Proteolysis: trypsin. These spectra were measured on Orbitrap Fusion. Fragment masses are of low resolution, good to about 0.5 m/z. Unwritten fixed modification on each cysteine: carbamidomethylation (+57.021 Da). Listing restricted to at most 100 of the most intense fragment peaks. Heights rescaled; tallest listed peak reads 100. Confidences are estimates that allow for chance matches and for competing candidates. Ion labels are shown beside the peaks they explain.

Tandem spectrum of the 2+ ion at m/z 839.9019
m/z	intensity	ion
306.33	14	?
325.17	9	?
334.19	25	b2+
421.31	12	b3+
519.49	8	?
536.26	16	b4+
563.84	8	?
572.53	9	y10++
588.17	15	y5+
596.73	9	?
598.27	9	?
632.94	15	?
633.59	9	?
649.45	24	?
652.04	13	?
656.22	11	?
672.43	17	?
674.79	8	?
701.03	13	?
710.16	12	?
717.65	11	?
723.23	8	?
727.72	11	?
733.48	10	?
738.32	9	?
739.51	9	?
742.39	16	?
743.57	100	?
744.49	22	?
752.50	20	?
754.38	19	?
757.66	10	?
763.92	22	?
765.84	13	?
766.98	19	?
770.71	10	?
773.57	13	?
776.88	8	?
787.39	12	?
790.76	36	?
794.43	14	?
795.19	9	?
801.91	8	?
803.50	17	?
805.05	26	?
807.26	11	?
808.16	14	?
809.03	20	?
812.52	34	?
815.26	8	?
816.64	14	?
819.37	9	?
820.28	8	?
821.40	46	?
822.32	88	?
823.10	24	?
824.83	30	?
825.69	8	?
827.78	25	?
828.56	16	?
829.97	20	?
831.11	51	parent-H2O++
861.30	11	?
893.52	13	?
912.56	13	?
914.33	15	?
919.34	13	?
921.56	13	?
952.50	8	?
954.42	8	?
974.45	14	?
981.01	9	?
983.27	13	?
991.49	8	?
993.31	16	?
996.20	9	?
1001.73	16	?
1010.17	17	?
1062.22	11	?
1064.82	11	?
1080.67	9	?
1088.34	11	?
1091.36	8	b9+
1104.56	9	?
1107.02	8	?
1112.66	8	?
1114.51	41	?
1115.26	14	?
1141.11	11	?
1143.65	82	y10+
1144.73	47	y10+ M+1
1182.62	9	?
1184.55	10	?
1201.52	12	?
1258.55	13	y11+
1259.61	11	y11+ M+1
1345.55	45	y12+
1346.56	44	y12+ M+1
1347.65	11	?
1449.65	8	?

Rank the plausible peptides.
FWSDPDTEIELAQK (99%)